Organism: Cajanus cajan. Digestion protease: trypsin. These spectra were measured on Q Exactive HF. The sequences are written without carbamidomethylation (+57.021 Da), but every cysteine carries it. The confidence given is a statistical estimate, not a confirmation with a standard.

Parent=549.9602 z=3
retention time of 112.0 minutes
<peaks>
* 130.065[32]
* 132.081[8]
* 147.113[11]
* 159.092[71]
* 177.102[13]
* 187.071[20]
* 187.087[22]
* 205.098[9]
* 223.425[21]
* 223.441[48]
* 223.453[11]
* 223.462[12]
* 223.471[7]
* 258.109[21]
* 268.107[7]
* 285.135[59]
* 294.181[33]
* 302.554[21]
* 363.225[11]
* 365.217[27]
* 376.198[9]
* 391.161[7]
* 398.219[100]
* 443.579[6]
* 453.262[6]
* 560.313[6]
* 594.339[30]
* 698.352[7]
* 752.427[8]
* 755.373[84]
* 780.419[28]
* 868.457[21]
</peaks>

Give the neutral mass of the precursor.
1646.859 Da, found by subtracting 1.00728 from the m/z and multiplying the difference by 3.

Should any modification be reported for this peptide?
No.

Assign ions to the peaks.
y(1) +K 147.113
y(2) +F 294.181
y(3) +A 365.217
y(6) +FGE 698.352
y(7) +G 755.373
y(8) +L 868.457
b(2) +FH 285.135
b(3) +L 398.219
b(5) +PV 594.339
b(6) +W 780.419
a(6) 752.427
internal-GF-CO 177.102
internal-GE 187.071
internal-GF 205.098
internal-GEA 258.109
internal-GFGE 391.161
imm(W) 159.092

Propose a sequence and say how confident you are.
#1 FHLPVWLGFGEAFK | 99%

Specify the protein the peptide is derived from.
phosphoenolpyruvate carboxylase (KK1_024667, A0A151SEN4), residues 781 to 794.

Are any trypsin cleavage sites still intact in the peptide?
Zero.

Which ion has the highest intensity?
m/z: 398.219 | Ion: b(3) | Description: the first 3 residues (FHL), charge 1+

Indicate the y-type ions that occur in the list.
y1, y2, y3, y6, y7 and y8.